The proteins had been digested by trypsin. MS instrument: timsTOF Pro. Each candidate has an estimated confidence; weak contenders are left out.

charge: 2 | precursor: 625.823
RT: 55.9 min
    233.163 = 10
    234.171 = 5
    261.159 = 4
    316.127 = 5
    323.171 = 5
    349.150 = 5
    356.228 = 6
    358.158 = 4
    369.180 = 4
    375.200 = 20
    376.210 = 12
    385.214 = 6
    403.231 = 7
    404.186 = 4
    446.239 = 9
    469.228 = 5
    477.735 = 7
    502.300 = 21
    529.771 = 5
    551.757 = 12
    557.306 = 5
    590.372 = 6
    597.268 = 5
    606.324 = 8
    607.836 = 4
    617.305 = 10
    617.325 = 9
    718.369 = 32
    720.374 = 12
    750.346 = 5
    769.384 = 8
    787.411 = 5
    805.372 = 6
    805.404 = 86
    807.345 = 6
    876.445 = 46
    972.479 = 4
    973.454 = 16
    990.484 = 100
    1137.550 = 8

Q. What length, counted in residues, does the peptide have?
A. A total of 11 residues.

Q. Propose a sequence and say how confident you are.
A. LFNASTDVLDR
Assignment confidence: high

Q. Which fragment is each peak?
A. a2 = 233.163, b2 = 261.159, b3 = 375.200, y3-H2O = 385.214, y3 = 403.231, b4 = 446.239, y4 = 502.300, precursor-NH3²⁺ = 617.305, y5 = 617.325, y6 = 718.369, y7 = 805.404, y8 = 876.445, y9-H2O = 972.479, y9-NH3 = 973.454, y9 = 990.484, y10 = 1137.550

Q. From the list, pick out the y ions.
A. y3, y4, y5, y6, y7, y8, y9 and y10.